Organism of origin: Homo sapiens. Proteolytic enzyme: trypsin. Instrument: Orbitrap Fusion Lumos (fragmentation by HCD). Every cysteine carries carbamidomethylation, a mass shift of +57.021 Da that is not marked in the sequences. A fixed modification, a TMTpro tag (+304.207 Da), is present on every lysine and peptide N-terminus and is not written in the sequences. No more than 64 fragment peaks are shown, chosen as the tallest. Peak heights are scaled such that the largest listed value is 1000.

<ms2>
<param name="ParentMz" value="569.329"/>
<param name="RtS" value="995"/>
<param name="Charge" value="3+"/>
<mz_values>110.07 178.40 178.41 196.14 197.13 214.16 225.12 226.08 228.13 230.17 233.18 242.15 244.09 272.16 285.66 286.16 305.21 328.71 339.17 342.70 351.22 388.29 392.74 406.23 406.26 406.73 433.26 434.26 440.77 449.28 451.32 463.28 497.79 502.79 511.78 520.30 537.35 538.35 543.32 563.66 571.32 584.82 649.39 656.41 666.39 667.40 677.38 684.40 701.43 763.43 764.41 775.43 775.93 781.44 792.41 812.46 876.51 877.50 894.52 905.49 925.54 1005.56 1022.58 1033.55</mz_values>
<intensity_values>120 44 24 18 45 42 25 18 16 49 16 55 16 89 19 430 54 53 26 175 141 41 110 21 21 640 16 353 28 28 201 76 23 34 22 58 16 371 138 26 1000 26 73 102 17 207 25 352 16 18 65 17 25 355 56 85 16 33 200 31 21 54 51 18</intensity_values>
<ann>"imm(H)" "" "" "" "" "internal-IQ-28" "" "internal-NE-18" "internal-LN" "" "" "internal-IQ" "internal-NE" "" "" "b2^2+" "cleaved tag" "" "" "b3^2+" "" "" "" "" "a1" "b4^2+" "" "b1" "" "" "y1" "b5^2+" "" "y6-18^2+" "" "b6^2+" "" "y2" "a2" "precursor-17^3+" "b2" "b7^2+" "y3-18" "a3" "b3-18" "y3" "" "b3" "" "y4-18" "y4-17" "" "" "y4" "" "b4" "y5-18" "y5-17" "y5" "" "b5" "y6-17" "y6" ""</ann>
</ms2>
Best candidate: EHIQLNESK
Certainty: 0.99
Mods: only the fixed ones
Calculated monoisotopic mass: 1704.9656 Da
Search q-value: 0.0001